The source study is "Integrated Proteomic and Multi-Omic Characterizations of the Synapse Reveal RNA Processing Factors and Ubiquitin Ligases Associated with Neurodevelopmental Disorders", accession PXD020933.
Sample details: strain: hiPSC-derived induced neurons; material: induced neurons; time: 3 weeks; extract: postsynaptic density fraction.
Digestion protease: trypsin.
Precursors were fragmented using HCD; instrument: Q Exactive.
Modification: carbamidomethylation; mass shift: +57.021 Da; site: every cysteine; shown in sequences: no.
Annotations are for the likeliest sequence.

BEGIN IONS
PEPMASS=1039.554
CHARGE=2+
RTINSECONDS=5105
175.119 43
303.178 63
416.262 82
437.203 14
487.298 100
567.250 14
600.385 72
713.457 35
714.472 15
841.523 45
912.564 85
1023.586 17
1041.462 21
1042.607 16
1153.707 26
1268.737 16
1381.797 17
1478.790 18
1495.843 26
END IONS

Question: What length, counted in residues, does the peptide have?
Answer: Peptide length = 18 residues.

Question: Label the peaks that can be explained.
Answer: y1+ (175.119), y2+ (303.178), y3+ (416.262), b4-H2O+ (437.203), y4+ (487.298), y5+ (600.385), y7+ (841.523), y8+ (912.564), y9-NH3+ (1023.586), y10+ (1153.707), y12+ (1381.797), y13+ (1495.843)

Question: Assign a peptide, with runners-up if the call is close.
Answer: (-17.03)-QLETQNNNLQAQILALQR
Confidence: confident

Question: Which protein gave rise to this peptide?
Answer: Girdin (CCDC88A, Q3V6T2, Homo sapiens), residues 1071 to 1088; the same sequence is also encoded elsewhere (other genes: 2).

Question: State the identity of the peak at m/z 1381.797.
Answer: Peak m/z 1381.797 -> y12+: the last 12 residues (NNLQAQILALQR), charge 1+.